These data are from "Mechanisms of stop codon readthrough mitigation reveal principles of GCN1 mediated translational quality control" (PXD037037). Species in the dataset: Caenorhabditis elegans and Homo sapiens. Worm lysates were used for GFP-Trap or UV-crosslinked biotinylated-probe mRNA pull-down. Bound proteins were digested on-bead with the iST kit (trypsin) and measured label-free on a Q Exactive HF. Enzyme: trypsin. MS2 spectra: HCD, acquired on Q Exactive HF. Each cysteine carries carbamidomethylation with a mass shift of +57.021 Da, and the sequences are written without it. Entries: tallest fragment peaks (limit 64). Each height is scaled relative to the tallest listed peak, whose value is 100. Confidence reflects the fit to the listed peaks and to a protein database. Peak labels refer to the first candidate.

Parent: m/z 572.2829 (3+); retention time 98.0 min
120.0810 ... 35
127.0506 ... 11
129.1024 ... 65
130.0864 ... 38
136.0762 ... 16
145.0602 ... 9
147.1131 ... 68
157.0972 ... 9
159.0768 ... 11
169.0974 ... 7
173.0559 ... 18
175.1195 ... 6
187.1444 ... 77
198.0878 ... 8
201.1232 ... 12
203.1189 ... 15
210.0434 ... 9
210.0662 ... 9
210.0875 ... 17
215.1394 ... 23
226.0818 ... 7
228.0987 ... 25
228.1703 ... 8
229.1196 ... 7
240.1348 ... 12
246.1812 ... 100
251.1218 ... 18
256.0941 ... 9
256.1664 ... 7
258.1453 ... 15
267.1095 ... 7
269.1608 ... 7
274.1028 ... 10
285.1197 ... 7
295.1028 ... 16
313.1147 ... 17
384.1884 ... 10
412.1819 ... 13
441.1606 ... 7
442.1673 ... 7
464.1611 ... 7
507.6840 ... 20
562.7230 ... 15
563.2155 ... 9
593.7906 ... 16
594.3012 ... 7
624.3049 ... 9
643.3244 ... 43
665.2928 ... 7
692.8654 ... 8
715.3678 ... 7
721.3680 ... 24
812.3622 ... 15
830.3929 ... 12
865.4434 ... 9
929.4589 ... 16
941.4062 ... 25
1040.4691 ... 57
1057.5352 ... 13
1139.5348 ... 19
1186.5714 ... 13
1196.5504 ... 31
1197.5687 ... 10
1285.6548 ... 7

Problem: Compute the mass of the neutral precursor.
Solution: Using (m/z − 1.00728) × 3, the mass is 1713.827 Da.

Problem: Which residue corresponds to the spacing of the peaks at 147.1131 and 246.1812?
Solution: The spacing comes out at 99.0681. That corresponds to valine (V), residue mass 99.0684.

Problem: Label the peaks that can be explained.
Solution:
m/z 120.0810: Imm-F
m/z 129.1024: y1-H2O
m/z 130.0864: y1-NH3
m/z 136.0762: Imm-Y
m/z 145.0602: a2
m/z 147.1131: y1
m/z 173.0559: b2
m/z 228.1703: y2-H2O
m/z 240.1348: internal TGV-H2O
m/z 246.1812: y2
m/z 256.0941: b3-H2O
m/z 256.1664: internal GVV
m/z 258.1453: internal TGV
m/z 274.1028: b3
m/z 313.1147: b4-H2O
m/z 412.1819: b5-H2O
m/z 593.7906: y9 2+
m/z 643.3244: y10 2+
m/z 692.8654: y11 2+
m/z 721.3680: y12 2+
m/z 1057.5352: y8
m/z 1186.5714: y9
m/z 1285.6548: y10

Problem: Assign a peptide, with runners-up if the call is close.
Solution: DGTGVVEFTRYEDVK
Estimated probability: 0.99

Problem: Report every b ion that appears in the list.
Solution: b2 and b3.

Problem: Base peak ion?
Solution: The m/z 246.1812 peak is y2, meaning the last 2 residues (VK), charge 1+.

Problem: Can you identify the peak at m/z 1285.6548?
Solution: Ion y10 is the peak at m/z 1285.6548: the last 10 residues (VEFTRYEDVK), charge 1+.

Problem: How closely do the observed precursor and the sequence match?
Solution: By calculation the m/z is 572.2809, which means an error of +3.4 ppm.